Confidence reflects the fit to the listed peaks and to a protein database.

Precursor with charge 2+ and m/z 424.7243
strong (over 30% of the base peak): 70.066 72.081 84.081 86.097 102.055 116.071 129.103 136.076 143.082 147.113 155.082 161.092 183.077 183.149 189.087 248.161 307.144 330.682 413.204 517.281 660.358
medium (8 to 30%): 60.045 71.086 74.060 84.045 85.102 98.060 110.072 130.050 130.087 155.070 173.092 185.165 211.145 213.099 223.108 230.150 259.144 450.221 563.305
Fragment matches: 60.045 -> a1; 70.066 -> Imm-P; 74.060 -> Imm-T; 84.081 -> Imm-K-NH3; 86.097 -> Imm-L/I; 129.103 -> y1-H2O; 130.087 -> y1-NH3; 147.113 -> y1; 161.092 -> a2; 183.149 -> int(PL-CO); 189.087 -> b2; 211.145 -> int(PL); 230.150 -> y2-H2O; 248.161 -> y2; 330.682 -> y6²⁺; 413.204 -> int(PLSD); 450.221 -> y4; 563.305 -> y5; 660.358 -> y6
Peptide call: STPLSDTK
Confidence in the match: secure
Error: +6.3 ppm
Share of listed intensity explained: 59%
Backbone bonds with an ion: 5 of 7
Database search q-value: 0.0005
Organism: Mus musculus
Precursor neutral mass: 847.434 Da

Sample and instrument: The sample material stems from Mus musculus. Sample conditions: material: brain tryptic digest; dose: 100 ng peptide injected. The proteins were cleaved with trypsin. Spectra were recorded on Q Exactive using HCD fragmentation.